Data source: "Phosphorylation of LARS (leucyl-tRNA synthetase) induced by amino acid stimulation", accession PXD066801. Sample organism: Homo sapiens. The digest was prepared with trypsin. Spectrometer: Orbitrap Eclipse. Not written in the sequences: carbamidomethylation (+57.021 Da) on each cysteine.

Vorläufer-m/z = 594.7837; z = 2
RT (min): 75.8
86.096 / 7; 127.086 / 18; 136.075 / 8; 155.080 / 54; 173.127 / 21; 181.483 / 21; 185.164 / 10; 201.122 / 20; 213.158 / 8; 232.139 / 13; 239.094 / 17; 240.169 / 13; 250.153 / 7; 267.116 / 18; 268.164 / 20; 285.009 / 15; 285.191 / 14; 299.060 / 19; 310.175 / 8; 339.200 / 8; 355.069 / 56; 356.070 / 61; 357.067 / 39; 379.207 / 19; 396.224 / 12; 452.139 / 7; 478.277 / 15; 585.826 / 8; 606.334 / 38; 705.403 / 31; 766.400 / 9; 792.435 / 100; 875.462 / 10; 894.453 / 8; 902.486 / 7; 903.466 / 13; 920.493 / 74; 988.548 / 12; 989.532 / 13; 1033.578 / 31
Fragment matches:
  310.18 y2 +YK
  766.40 y6
  894.45 y7 +Q
  267.12 a2
  86.10 imm L/I
  136.08 imm Y
Candidates, best first:
  MYQLLDDYK [toss-up, 55%]